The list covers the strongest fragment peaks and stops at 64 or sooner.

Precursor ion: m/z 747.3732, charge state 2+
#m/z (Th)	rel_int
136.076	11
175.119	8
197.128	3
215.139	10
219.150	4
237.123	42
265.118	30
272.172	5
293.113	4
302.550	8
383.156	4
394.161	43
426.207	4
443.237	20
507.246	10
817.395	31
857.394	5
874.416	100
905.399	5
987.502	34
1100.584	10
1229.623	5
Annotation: y1 +R (175.119), y4 +PGN (443.237), y7 +PNY (817.395), y8 +G (874.416), y9 +I (987.502), y10 +L (1100.584), y11 +E (1229.623), b2 +TY (265.118), b3 +E (394.161), b4 +L (507.246), y4-NH3 (426.207), y8-NH3 (857.394), a2 (237.123), internal-YE (293.113), immonium Y (136.076)
Candidate: TYELIGPNYPGNR
Reliability: 0.99
Alternative assignments: nothing close
Modified residues: none
Elemental formula: C67H100N18O21
Monoisotopic mass: 1492.7310 Da
Precursor mass error: +0.5 ppm
Intensity explained: 90%
Bonds covered: 7 of 12
Source protein: Metal-nicotianamine transporter YSL6 (KK1_037718, A0A151REU1)
Species: Cajanus cajan

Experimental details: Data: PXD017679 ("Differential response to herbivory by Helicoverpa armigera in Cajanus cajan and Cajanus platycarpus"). The sample was prepared from Cajanus cajan. Conditions of this sample: material: leaf. Protein cleavage by trypsin. MS instrument: Q Exactive HF.